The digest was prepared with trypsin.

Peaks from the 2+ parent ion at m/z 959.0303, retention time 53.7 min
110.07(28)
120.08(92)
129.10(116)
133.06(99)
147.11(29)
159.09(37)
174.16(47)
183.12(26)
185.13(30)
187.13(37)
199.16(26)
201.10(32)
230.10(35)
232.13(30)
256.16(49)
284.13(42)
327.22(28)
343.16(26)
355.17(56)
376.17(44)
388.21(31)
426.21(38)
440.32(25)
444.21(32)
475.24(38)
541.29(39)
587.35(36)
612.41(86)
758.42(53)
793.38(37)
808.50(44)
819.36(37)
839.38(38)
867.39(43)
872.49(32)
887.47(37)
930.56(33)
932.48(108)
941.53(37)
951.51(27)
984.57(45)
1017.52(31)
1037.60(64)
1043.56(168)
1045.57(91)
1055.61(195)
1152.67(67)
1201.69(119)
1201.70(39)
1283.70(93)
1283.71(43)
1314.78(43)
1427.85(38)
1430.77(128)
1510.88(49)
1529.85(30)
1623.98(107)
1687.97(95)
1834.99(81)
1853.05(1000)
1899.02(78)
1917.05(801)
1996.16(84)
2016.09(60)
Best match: KVVITAPSSTAPMFVVGVN
Confidence: firm, 99%
Mods: none
Share of listed intensity explained: 34%
Bond coverage: 10 of 18
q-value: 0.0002
Observed mass: 1916.046 Da
Termini: one end was not made by the enzyme
Identified fragments: 120.08 -> imm(F), 133.06 -> y1, 232.13 -> y2, 440.32 -> b4, 612.41 -> b6, 984.57 -> b10, 1017.52 -> y10-NH3, 1037.60 -> b11-H2O, 1055.61 -> b11, 1152.67 -> b12, 1283.70 -> b13, 1430.77 -> b14, 1529.85 -> b15, 1917.05 -> precursor